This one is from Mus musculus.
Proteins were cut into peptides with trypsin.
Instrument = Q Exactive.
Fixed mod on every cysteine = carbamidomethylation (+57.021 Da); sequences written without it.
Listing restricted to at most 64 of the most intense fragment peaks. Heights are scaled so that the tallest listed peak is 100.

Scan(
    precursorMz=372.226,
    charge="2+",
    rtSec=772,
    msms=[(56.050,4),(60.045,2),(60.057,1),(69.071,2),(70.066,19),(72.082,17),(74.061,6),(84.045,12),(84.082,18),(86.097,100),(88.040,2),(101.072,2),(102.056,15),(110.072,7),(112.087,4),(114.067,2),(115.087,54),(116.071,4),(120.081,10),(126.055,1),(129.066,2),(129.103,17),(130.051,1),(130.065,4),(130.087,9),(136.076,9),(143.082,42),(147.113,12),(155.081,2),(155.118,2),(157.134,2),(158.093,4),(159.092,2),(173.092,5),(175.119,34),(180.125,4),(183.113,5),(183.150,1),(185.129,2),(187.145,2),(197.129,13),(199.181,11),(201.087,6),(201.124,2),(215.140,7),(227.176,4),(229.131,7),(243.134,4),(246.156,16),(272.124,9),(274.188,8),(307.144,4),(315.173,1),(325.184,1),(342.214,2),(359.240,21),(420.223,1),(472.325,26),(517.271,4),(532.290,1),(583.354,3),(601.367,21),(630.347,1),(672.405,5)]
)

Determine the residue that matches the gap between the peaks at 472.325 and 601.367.
The residue mass of glutamate (E) is 129.043, which matches the gap of 129.042.

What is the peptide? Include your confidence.
- AAEILAR (secure)

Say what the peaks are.
immonium E-H2O: 84.045
immonium L/I: 86.097
immonium E: 102.056
immonium R-NH3: 112.087
a2+: 115.087
b2+: 143.082
internal-LA-CO: 157.134
y1-NH3+: 158.093
internal-AE-CO: 173.092
y1+: 175.119
internal-LA: 185.129
internal-IL-CO: 199.181
internal-AE: 201.087
internal-EI-CO: 215.140
internal-IL: 227.176
y2-NH3+: 229.131
internal-EI: 243.134
y2+: 246.156
b3+: 272.124
y3-NH3+: 342.214
y3+: 359.240
y4+: 472.325
y5-H2O+: 583.354
y5+: 601.367
y6+: 672.405

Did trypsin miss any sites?
None.